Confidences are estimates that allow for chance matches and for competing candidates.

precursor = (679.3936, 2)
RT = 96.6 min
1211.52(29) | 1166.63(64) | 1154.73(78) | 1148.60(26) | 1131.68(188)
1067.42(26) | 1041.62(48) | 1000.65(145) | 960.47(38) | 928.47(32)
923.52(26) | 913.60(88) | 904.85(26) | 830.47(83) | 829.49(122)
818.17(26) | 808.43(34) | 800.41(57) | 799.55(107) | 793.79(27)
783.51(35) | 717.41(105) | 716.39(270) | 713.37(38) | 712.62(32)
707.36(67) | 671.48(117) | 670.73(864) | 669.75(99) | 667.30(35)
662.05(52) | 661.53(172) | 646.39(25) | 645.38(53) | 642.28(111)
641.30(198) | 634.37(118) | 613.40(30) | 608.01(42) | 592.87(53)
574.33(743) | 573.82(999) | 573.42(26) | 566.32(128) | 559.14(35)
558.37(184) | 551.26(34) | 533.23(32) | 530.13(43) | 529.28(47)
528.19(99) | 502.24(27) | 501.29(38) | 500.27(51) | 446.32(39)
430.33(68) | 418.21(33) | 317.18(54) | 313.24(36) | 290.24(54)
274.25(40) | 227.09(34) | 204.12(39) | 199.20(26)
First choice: LLMSNGAIGAIIGK
Reliability: 99%
Not ruled out: nothing close
Modified residues: none | Molecular formula: C60H108N16O17S | Theoretical neutral mass: 1356.7799 Da | Precursor mass error: -5.3 ppm | Backbone bonds with an ion: 9 of 13 | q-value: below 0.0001 | Organism: Prymnesium parvum | Neutral mass: 1356.773 Da | Order taken from the database: G6-A7, G9-A10, G13-K14
Fragment matches:
1211.52(29) n/a | 1166.63(64) n/a | 1154.73(78) b12 | 1148.60(26) n/a | 1131.68(188) y12
1067.42(26) n/a | 1041.62(48) b11 | 1000.65(145) y11 | 960.47(38) n/a | 928.47(32) b10
923.52(26) n/a | 913.60(88) y10 | 904.85(26) n/a | 830.47(83) n/a | 829.49(122) a9
818.17(26) n/a | 808.43(34) n/a | 800.41(57) n/a | 799.55(107) y9 | 793.79(27) n/a
783.51(35) b8-NH3 | 717.41(105) n/a | 716.39(270) n/a | 713.37(38) n/a | 712.62(32) n/a
707.36(67) n/a | 671.48(117) y7 | 670.73(864) precursor-H2O^2+ | 669.75(99) n/a | 667.30(35) n/a
662.05(52) n/a | 661.53(172) n/a | 646.39(25) n/a | 645.38(53) n/a | 642.28(111) n/a
641.30(198) n/a | 634.37(118) n/a | 613.40(30) n/a | 608.01(42) n/a | 592.87(53) n/a
574.33(743) n/a | 573.82(999) n/a | 573.42(26) n/a | 566.32(128) y12^2+ | 559.14(35) n/a
558.37(184) y6 | 551.26(34) n/a | 533.23(32) n/a | 530.13(43) n/a | 529.28(47) n/a
528.19(99) n/a | 502.24(27) n/a | 501.29(38) n/a | 500.27(51) n/a | 446.32(39) n/a
430.33(68) y4 | 418.21(33) n/a | 317.18(54) y3 | 313.24(36) n/a | 290.24(54) n/a
274.25(40) n/a | 227.09(34) b2 | 204.12(39) y2 | 199.20(26) a2

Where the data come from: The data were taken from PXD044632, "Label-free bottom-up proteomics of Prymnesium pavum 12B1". Organism: Prymnesium parvum. The digest was prepared with trypsin. Fragmentation was carried out by CID, with Orbitrap Fusion as the instrument. Expect fragment mass errors of up to 0.5 m/z.